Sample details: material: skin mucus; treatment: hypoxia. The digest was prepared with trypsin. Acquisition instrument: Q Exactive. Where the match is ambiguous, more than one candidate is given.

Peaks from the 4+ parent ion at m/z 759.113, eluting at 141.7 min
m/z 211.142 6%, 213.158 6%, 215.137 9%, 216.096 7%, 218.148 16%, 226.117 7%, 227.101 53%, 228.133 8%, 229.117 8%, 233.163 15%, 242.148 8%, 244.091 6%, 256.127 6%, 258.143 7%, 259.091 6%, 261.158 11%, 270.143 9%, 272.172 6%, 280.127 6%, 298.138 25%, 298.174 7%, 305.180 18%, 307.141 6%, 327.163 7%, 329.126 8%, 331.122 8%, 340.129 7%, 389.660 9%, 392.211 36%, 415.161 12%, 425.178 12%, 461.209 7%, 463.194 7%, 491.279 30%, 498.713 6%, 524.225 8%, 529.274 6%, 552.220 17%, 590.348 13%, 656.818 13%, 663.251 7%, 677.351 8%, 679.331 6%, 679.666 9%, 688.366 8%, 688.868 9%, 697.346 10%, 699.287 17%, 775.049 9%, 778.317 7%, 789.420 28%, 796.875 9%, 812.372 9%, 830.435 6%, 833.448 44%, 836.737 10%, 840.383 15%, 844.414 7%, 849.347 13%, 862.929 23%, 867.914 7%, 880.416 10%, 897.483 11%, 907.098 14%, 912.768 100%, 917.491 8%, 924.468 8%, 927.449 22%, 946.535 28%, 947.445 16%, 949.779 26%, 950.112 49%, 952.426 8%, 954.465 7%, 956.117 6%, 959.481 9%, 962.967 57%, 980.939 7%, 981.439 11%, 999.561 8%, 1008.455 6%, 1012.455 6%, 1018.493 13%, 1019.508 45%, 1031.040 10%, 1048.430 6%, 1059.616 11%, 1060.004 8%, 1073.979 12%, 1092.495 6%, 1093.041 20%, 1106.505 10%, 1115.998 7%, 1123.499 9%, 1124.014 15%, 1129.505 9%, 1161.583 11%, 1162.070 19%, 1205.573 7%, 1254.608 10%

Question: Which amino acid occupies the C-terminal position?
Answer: That is lysine (K).

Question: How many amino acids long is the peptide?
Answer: Its length is 28 residues.

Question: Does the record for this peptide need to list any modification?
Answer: No modifications to list.

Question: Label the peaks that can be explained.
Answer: 218.148: y2+ +AK; 305.180: y3+ +S; 392.211: y4+ +S; 491.279: y5+ +V; 590.348: y6+ +V; 833.448: y8+ +GW; 688.366: y13++; 862.929: y16++ +SFD; 927.449: y17++ +E; 962.967: y18++ +A; 1019.508: y19++ +I; 1093.041: y20++ +F; 1254.608: y23++ +GEH; 836.737: y23+++; 880.416: y24+++ +M; 912.768: y25+++ +P; 298.138: b3+ +APE; 849.347: b8+; 425.178: b8++; 498.713: b9++ +F; 1129.505: b21++; 280.127: b3-H2O+; 270.143: a3+; 215.137: internal TL; 227.101: internal PE; 229.117: internal LD; 233.163: internal FI-CO; 261.158: internal FI; 415.161: internal EPMG; 552.220: internal PMGEH; 699.287: internal PMGEHF; 688.868: y13++ M+1

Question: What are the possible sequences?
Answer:
1) APEPMGEHFIAESFDRGTLDGWVVSSAK (98%)